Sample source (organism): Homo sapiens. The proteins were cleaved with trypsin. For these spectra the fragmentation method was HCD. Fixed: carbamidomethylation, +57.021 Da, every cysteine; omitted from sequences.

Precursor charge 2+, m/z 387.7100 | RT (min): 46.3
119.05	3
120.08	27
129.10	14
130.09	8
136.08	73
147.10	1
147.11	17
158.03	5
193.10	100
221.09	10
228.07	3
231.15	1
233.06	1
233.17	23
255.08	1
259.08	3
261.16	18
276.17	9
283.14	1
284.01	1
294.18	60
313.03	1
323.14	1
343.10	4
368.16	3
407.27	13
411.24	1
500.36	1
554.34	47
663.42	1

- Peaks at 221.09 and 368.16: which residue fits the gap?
  A gap of 147.07 fits phenylalanine (F), residue mass 147.07.

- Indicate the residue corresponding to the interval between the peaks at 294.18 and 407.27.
  The difference is 113.09, which corresponds to leucine or isoleucine (L/I), residue mass 113.08.

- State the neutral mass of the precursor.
  M = (m/z − 1.00728) × 2 = 773.405 Da.

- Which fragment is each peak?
  y1 (147.11); y2 (294.18); y3 (407.27); y4 (554.34); b2 (221.09); b3 (368.16); y1-H2O (129.10); y1-NH3 (130.09); y2-H2O (276.17); a2 (193.10); internal-FI-CO (233.17); internal-FI (261.16); imm. F (120.08); imm. Y (136.08)

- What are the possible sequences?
  GYFIFK 0.90

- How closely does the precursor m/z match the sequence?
  m/z (calc) = 387.7129; error = -7.4 ppm.

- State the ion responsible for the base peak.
  The peak at m/z 193.10 is the ion a2, which here means the first 2 residues (GY), charge 1+, minus CO.

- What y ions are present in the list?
  y1, y2, y3 and y4.